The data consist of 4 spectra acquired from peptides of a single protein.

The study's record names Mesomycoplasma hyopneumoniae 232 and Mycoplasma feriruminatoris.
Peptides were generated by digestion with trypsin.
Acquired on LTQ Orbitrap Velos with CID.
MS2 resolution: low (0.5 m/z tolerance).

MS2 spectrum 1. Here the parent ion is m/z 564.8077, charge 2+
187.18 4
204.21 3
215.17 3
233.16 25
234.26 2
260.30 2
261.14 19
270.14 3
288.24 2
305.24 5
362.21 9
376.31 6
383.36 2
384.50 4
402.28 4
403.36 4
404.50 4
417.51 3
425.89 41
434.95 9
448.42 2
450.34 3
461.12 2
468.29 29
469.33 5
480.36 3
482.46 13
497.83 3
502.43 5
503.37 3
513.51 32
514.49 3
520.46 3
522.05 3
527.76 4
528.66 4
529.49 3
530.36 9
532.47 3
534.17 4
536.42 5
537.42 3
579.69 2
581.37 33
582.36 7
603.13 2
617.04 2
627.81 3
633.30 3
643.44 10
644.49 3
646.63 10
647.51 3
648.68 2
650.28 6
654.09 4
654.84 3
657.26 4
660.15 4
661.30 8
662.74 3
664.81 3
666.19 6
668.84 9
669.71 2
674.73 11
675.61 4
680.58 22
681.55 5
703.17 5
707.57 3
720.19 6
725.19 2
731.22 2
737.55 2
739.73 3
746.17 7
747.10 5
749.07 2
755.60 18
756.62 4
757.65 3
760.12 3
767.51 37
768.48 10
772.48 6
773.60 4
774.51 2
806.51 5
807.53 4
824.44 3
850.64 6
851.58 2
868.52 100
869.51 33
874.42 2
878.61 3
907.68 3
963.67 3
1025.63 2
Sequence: FLTWLYTGK
Probability correct: 0.99
Other contenders: none
Fragment ions: 204.21 is y2 | 305.24 is y3 | 468.29 is y4 | 581.37 is y5 | 767.51 is y6 | 868.52 is y7 | 434.95 is y7 2+ | 261.14 is b2 | 362.21 is b3 | 661.30 is b5 | 824.44 is b6 | 187.18 is y2-NH3 | 425.89 is y7-H2O 2+ | 482.46 is y8-H2O 2+ | 530.36 is b4-H2O | 643.44 is b5-H2O | 806.51 is b6-H2O | 233.16 is a2 | 469.33 is y4 isotope | 582.36 is y5 isotope | 644.49 is b5-H2O isotope | 768.48 is y6 isotope | 869.51 is y7 isotope

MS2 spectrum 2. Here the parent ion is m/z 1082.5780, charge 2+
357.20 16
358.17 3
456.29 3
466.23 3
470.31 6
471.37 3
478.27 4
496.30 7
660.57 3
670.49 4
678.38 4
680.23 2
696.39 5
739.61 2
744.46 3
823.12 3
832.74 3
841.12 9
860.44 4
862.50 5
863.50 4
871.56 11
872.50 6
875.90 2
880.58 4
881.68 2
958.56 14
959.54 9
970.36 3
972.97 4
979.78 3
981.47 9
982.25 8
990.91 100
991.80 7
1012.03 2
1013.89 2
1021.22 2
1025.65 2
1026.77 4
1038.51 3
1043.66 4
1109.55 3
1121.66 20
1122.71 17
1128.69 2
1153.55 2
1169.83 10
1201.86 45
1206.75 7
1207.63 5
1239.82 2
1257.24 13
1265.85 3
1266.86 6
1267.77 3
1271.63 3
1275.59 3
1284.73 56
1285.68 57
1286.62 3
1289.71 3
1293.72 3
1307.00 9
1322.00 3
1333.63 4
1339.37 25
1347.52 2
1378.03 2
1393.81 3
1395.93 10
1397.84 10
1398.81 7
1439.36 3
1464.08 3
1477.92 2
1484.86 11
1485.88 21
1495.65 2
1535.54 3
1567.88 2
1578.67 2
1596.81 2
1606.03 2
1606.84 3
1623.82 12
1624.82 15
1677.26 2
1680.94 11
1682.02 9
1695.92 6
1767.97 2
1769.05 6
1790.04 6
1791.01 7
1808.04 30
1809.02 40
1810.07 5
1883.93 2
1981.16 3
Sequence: ALPDSPVSIYYSGGSSLIPIK
Probability correct: 0.99
Other contenders: none
Fragment ions: 357.20 is y3 | 470.31 is y4 | 670.49 is y6 | 871.56 is y9 | 958.56 is y10 | 1121.66 is y11 | 1284.73 is y12 | 1397.84 is y13 | 1484.86 is y14 | 1680.94 is y16 | 841.12 is y16 2+ | 1767.97 is y17 | 990.91 is y19 2+ | 880.58 is b9 | 1043.66 is b10 | 1206.75 is b11 | 1293.72 is b12 | 1808.04 is b18 | 981.47 is y19-H2O 2+ | 466.23 is b5-H2O | 862.50 is b9-H2O | 1025.65 is b10-H2O | 1275.59 is b12-H2O | 1790.04 is b18-H2O | 456.29 is a5 | 358.17 is y3 isotope | 872.50 is y9 isotope | 881.68 is b9 isotope | 959.54 is y10 isotope | 1122.71 is y11 isotope | 1207.63 is b11 isotope | 1285.68 is y12 isotope | 1398.81 is y13 isotope | 1682.02 is y16 isotope | 1809.02 is b18 isotope

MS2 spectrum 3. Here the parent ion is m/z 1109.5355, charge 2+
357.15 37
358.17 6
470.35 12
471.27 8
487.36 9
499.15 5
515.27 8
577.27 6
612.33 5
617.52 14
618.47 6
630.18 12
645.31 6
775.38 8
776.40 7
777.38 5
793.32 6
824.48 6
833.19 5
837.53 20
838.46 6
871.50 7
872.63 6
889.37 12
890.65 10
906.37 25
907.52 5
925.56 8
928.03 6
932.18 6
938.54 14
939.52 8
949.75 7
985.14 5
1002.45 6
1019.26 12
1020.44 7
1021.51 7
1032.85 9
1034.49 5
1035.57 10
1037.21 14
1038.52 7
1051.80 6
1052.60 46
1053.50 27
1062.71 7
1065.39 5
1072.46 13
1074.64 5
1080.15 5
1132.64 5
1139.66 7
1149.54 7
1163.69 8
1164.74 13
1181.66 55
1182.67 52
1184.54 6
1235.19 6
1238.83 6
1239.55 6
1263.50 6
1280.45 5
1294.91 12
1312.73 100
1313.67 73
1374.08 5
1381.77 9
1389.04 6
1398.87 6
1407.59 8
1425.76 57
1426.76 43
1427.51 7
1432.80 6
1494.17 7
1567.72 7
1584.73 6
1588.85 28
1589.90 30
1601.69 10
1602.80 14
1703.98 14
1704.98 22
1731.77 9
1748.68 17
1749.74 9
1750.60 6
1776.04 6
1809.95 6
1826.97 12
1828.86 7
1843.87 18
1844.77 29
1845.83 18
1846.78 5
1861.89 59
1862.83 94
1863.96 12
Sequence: LTDNADYLMENTGYFIPLK
Probability correct: 0.99
Other contenders: none
Fragment ions: 357.15 is y3 | 470.35 is y4 | 617.52 is y5 | 837.53 is y7 | 938.54 is y8 | 1052.60 is y9 | 1181.66 is y10 | 1312.73 is y11 | 1425.76 is y12 | 1588.85 is y13 | 1703.98 is y14 | 515.27 is b5 | 630.18 is b6 | 793.32 is b7 | 906.37 is b8 | 1280.45 is b11 | 1601.69 is b14 | 1748.68 is b15 | 1861.89 is b16 | 1035.57 is y9-NH3 | 1163.69 is y10-H2O | 612.33 is b6-H2O | 775.38 is b7-H2O | 889.37 is b8-NH3 | 1149.54 is b10-NH3 | 1263.50 is b11-NH3 | 1584.73 is b14-NH3 | 1731.77 is b15-NH3 | 1843.87 is b16-H2O | 1844.77 is b16-NH3 | 487.36 is a5 | 358.17 is y3 isotope | 618.47 is y5 isotope | 838.46 is y7 isotope | 907.52 is b8 isotope | 939.52 is y8 isotope | 1053.50 is y9 isotope | 1313.67 is y11 isotope | 1426.76 is y12 isotope | 1589.90 is y13 isotope | 1749.74 is b15 isotope | 1845.83 is b16-NH3 isotope

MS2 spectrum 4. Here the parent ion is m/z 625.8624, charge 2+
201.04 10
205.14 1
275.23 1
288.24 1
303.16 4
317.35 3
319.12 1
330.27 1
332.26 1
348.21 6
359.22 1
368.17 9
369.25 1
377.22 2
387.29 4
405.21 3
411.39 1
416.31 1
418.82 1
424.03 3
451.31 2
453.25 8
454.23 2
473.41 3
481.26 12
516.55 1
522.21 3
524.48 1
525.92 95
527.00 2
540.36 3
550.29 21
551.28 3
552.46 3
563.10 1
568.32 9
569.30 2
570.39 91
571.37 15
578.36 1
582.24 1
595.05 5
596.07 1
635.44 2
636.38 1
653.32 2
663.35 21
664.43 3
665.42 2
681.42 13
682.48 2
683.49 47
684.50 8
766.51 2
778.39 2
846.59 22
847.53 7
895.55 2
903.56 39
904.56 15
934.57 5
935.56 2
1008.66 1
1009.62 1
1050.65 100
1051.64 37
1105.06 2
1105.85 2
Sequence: TVFGYIPGVGIK
Probability correct: 0.99
Other contenders: none
Fragment ions: 317.35 is y3 | 473.41 is y5 | 570.39 is y6 | 683.49 is y7 | 846.59 is y8 | 424.03 is y8 2+ | 903.56 is y9 | 1050.65 is y10 | 525.92 is y10 2+ | 201.04 is b2 | 348.21 is b3 | 405.21 is b4 | 568.32 is b5 | 681.42 is b6 | 778.39 is b7 | 934.57 is b9 | 387.29 is b4-H2O | 550.29 is b5-H2O | 663.35 is b6-H2O | 540.36 is a5 | 653.32 is a6 | 569.30 is b5 isotope | 571.37 is y6 isotope | 664.43 is b6-H2O isotope | 682.48 is b6 isotope | 684.50 is y7 isotope | 847.53 is y8 isotope | 904.56 is y9 isotope | 935.56 is b9 isotope | 1051.64 is y10 isotope

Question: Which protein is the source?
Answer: Lipoprotein B (mhp390, Q600R4, Mesomycoplasma hyopneumoniae).

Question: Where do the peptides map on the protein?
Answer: TVFGYIPGVGIK (366-377), ALPDSPVSIYYSGGSSLIPIK (415-435), FLTWLYTGK (448-456), LTDNADYLMENTGYFIPLK (463-481).

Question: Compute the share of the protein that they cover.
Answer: 61 out of 604 residues (10%).